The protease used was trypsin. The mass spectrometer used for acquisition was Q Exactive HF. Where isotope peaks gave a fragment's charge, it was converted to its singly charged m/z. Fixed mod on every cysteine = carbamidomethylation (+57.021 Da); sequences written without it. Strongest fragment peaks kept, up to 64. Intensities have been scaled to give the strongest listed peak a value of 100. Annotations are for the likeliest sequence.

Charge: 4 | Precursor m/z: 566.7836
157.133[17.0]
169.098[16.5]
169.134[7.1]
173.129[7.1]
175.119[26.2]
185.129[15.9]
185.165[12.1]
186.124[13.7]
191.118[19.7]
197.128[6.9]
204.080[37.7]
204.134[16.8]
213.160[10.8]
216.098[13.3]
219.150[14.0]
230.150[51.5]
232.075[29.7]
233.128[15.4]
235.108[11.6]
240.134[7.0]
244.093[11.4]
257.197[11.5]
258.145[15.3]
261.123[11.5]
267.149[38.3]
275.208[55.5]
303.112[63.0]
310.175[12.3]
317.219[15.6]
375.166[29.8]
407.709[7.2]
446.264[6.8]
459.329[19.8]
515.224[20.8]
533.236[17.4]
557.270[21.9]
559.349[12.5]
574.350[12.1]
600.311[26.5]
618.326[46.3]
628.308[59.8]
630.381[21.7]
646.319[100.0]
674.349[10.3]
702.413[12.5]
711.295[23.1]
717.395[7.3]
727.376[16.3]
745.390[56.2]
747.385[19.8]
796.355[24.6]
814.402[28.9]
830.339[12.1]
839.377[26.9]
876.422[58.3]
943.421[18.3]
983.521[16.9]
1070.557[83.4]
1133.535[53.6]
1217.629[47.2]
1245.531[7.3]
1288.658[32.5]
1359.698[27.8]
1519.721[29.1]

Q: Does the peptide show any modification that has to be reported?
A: None.

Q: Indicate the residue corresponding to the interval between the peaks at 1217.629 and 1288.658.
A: Observed difference: 71.029. Matching residue: alanine (A). Residue mass: 71.037.

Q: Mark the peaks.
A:
275.208,y2+ +KK
459.329,y4+ +AI
574.350,y5+ +D
702.413,y6+ +Q
983.521,y9+ +GSH
1070.557,y10+ +S
1217.629,y11+ +F
1288.658,y12+ +A
1359.698,y13+ +A
1519.721,y14+ +C
169.098,b2+ +AP
533.236,b6+
646.319,b7+ +L
745.390,b8+ +V
257.197,y2-H2O+
600.311,y11-H2O++
515.224,b6-H2O+
628.308,b7-H2O+
727.376,b8-H2O+
618.326,a7+
717.395,a8+
157.133,internal-AI-CO
185.129,internal-AI
185.165,internal-LV-CO
204.080,internal-CA-CO
213.160,internal-LV
216.098,internal-QD-CO
232.075,internal-CA
233.128,internal-PY-CO
235.108,internal-FS
240.134,internal-GSL-H2O
244.093,internal-QD
258.145,internal-GSL
261.123,internal-PY
303.112,internal-CAA
375.166,internal-PYGG

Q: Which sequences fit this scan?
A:
#1 APYGGSLVCAAFSGSHQDAIKK	99%

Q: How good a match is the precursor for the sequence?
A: The error is -0.1 ppm, given a calculated m/z of 566.7837.